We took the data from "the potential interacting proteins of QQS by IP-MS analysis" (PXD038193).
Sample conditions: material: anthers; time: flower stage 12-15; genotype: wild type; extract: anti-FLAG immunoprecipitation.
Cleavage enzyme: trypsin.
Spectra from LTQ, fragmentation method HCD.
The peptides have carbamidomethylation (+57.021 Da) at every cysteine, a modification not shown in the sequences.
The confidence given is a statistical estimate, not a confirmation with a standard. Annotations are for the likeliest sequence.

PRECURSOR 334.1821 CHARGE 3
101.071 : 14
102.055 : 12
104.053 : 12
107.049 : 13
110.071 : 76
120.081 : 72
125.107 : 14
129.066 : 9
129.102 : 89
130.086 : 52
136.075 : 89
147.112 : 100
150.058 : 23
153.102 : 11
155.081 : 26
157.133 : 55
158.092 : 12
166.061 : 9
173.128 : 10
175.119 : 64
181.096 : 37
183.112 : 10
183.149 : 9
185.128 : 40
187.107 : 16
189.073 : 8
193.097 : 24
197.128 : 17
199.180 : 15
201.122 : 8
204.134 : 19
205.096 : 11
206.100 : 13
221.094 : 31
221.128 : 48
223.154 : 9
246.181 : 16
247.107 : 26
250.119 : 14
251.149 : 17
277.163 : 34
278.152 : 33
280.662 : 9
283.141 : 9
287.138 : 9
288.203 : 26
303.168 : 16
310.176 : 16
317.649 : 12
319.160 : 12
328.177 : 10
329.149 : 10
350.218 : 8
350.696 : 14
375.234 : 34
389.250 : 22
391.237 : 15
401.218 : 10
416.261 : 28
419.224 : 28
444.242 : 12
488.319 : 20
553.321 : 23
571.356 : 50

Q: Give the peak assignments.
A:
| m/z | ion |
|---|---|
| 101.07 | a1 |
| 110.07 | imm. H |
| 120.08 | imm. F |
| 158.09 | y1-NH3 |
| 175.12 | y1 |
| 277.16 | y4++ |
| 283.14 | b3-H2O |
| 288.20 | y2 |
| 328.18 | prec-H2O+++ |
| 350.70 | y5++ |
| 401.22 | y6++ |
| 416.26 | y3 |
| 553.32 | y4 |

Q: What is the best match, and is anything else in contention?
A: QATFHQLR
Chance of being right: 99%

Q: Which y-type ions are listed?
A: y1, y2, y3, y4, y5 and y6.

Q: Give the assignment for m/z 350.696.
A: Ion: y5++. m/z: 350.696. Corresponds to the last 5 residues (FHQLR), charge 2+.